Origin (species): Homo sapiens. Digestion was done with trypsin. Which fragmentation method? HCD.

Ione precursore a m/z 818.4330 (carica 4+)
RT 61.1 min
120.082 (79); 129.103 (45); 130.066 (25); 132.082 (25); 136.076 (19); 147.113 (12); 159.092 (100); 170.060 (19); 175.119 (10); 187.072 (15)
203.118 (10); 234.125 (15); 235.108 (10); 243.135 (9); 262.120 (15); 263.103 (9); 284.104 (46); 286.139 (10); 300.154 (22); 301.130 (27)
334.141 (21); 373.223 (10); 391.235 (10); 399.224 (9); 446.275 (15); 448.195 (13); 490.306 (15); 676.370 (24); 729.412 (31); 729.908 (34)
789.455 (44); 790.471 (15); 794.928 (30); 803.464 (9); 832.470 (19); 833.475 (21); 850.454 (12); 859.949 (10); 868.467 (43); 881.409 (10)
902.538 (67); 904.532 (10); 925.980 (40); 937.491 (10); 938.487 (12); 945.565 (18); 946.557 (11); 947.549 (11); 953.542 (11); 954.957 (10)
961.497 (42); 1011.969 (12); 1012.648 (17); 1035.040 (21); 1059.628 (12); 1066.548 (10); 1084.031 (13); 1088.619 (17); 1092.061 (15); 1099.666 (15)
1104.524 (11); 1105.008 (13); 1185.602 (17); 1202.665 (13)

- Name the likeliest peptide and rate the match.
  KYVVGELIWNFADFMTEQSPTRVLGNKK (prob. 99%)

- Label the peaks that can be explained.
  120.082 (F immonium), 129.103 (y1-H2O), 136.076 (Y immonium), 147.113 (y1), 159.092 (W immonium), 187.072 (internal GE), 234.125 (internal NF-CO), 235.108 (internal DF-CO), 243.135 (internal EL), 262.120 (internal NF), 263.103 (internal DF), 286.139 (internal VGE), 301.130 (internal WN), 334.141 (internal FAD), 373.223 (b3-H2O), 391.235 (b3), 399.224 (internal VGEL), 446.275 (y4), 490.306 (b4), 676.370 (b6), 729.412 (y13(2+)), 729.908 (y13(2+) iso1), 789.455 (b7), 794.928 (y14(2+)), 859.949 (y15-NH3(2+)), 868.467 (y15(2+)), 902.538 (b8), 925.980 (y16(2+)), 961.497 (y17(2+)), 1035.040 (y18(2+)), 1088.619 (b9), 1092.061 (y19(2+)), 1099.666 (y10), 1202.665 (b10)